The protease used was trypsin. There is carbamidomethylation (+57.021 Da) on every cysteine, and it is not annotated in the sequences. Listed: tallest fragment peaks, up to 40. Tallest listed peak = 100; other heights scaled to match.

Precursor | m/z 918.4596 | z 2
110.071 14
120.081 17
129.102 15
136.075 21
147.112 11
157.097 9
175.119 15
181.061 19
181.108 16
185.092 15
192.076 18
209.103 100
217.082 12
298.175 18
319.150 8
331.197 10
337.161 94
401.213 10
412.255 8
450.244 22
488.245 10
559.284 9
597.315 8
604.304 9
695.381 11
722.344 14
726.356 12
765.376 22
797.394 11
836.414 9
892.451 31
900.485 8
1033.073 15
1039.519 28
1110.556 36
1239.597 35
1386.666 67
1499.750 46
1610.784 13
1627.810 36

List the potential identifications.
AHQIFEAFGLYASPER [firm, 99%]

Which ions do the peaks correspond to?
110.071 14 imm. H
120.081 17 imm. F
129.102 15 unassigned
136.075 21 imm. Y
147.112 11 unassigned
157.097 9 SP-28 internal
175.119 15 y1
181.061 19 unassigned
181.108 16 a2
185.092 15 SP internal
192.076 18 unassigned
209.103 100 b2
217.082 12 unassigned
298.175 18 unassigned
319.150 8 b3-18
331.197 10 unassigned
337.161 94 b3
401.213 10 y3
412.255 8 unassigned
450.244 22 b4
488.245 10 y4
559.284 9 y5
597.315 8 b5
604.304 9 unassigned
695.381 11 unassigned
722.344 14 y6
726.356 12 b6
765.376 22 unassigned
797.394 11 b7
836.414 9 unassigned
892.451 31 y8
900.485 8 unassigned
1033.073 15 unassigned
1039.519 28 y9
1110.556 36 y10
1239.597 35 y11
1386.666 67 y12
1499.750 46 y13
1610.784 13 y14-17
1627.810 36 y14

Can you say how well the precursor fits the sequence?
With a calculated m/z of 918.4574, the error comes to +2.4 ppm.

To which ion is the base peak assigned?
The peak at m/z 209.103 is b2: the first 2 residues (AH), charge 1+.

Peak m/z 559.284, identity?
That peak, m/z 559.284, is y5: the last 5 residues (ASPER), charge 1+.